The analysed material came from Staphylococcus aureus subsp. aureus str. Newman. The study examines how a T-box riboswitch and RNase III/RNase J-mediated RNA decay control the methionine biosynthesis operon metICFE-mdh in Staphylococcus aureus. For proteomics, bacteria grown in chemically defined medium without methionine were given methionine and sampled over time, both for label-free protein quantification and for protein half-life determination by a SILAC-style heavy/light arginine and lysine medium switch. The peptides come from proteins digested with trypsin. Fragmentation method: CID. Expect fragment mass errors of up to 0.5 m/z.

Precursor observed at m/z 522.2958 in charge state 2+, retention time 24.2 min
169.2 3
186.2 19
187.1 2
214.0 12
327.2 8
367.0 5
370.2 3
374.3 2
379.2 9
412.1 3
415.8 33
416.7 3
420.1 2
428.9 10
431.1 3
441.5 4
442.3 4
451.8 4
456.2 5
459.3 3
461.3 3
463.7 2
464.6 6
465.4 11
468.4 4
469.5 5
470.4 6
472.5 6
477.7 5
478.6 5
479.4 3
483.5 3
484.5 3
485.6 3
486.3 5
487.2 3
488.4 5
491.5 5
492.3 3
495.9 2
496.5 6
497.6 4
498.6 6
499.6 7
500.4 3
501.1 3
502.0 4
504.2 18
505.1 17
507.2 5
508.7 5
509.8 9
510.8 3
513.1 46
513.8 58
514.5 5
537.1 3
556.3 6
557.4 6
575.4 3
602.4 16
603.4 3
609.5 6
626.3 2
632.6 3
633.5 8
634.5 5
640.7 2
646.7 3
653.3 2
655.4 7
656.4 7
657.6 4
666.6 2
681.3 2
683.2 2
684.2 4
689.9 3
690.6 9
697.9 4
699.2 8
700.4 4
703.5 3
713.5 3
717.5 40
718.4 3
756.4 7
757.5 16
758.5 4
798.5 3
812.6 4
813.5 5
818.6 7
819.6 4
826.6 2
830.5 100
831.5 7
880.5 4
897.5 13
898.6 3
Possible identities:
1. NVLDNNKVK, 99%
Mods: none
Chemical formula: C44H78N14O15
Error: -0.1 ppm
Share of listed intensity explained: 44%
Taxon: Staphylococcus aureus
Neutral mass: 1042.577 Da
What each peak is: 830.5 is y(7); 513.1 is precursor-H2O++; 717.5 is y(6); 415.8 is y(7)++; 186.2 is a(2); 602.4 is y(5); 897.5 is b(8); 214.0 is b(2); 465.4 is y(8)++; 327.2 is b(3); 831.5 is y(7) 13C; 556.3 is b(5); 488.4 is y(4); 813.5 is y(7)-NH3; 880.5 is b(8)-NH3; 718.4 is y(6) 13C; 898.6 is b(8) 13C; 603.4 is y(5) 13C; 798.5 is b(7); 653.3 is b(6)-NH3; 374.3 is y(3)